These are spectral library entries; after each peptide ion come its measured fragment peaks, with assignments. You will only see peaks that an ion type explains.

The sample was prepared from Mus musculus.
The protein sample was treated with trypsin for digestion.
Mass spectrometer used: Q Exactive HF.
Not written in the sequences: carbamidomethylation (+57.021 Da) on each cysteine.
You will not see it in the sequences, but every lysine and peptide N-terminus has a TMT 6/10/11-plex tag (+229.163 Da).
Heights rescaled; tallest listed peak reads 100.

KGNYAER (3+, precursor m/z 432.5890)
[102.056] 12 (imm(E))
[112.088] 16 (imm(R-NH3))
[136.076] 33 (imm(Y))
[157.109] 3 (y1-H2O)
[158.093] 20 (y1-NH3)
[175.119] 100 (y1)
[230.171] 49 (tag ion)
[287.136] 5 (y2-NH3)
[294.219] 3 (b1++)
[304.163] 2 (y2)
[335.135] 3 (int GNY)
[375.201] 5 (y3)
[379.751] 46 (b3++)
[426.586] 2 (prec-H2O+++)
[461.283] 36 (b4++)
[496.802] 26 (b5++)
[538.263] 6 (y4)
[561.320] 12 (b6++)
[635.282] 2 (y5-NH3)
[652.306] 2 (y5)
[709.326] 17 (y6)
[758.492] 2 (b3)
Estimated confidence: near certain

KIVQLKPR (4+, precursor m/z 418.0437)
[101.072] 5 (imm(Q))
[112.088] 4 (imm(R-NH3))
[157.109] 3 (y1-H2O)
[158.093] 16 (y1-NH3)
[175.120] 37 (y1)
[230.171] 100 (tag ion)
[255.146] 23 (y2-NH3)
[272.172] 18 (y2)
[294.218] 10 (b1++)
[350.761] 26 (b2++)
[400.296] 22 (b3++)
[427.277] 3 (y5-NH3++)
[435.792] 6 (y5++)
[464.323] 31 (b4++)
[466.666] 20 (b6+++)
[467.002] 25 (b6+++ isotope)
[485.324] 4 (y6++)
[520.867] 6 (b5++)
[870.569] 3 (y5)
Estimated confidence: near certain

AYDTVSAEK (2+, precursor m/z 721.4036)
[136.076] 24 (imm(Y))
[230.171] 100 (tag ion)
[273.213] 20 (a1)
[301.208] 40 (b1)
[376.275] 29 (y1)
[464.272] 8 (b2)
[505.318] 6 (y2)
[579.300] 48 (b3)
[663.386] 24 (y4)
[680.346] 20 (b4)
[779.413] 6 (b5)
[863.502] 20 (y6)
[866.443] 7 (b6)
[978.529] 7 (y7)
[1066.524] 6 (b8)
Estimated confidence: near certain

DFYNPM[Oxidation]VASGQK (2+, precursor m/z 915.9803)
[136.076] 5 (imm(Y))
[230.171] 98 (tag ion)
[245.096] 8 (int PM[Oxidation])
[345.198] 98 (b1)
[376.276] 32 (y1)
[464.271] 29 (a2)
[492.267] 52 (b2)
[504.334] 6 (y2)
[561.357] 32 (y3)
[627.335] 28 (a3)
[648.389] 44 (y4)
[655.331] 63 (b3)
[719.426] 44 (y5)
[741.378] 30 (a4)
[769.372] 100 (b4)
[818.491] 23 (y6)
[883.980] 91 (prec-CH4SO++)
[901.531] 10 (y7-CH4SO)
[998.584] 79 (y8-CH4SO)
[1048.529] 19 (b7-CH4SO)
[1422.765] 7 (y11-CH4SO)
Estimated confidence: near certain

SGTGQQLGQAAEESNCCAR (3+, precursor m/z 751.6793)
[101.072] 29 (imm(Q))
[175.120] 31 (y1)
[230.171] 24 (tag ion)
[246.157] 7 (y2)
[299.173] 7 (int QLG)
[362.112] 5 (int SNC)
[406.187] 7 (y3)
[475.273] 43 (b3)
[532.293] 22 (b4)
[566.219] 7 (y4)
[632.358] 15 (a5)
[660.353] 57 (b5)
[680.260] 18 (y5)
[760.412] 17 (a6)
[767.294] 45 (y6)
[788.411] 100 (b6)
[896.337] 38 (y7)
[901.491] 23 (b7)
[958.512] 17 (b8)
[1025.382] 37 (y8)
[1086.573] 6 (b9)
[1096.412] 44 (y9)
[1167.448] 31 (y10)
[1352.523] 27 (y12)
Estimated confidence: near certain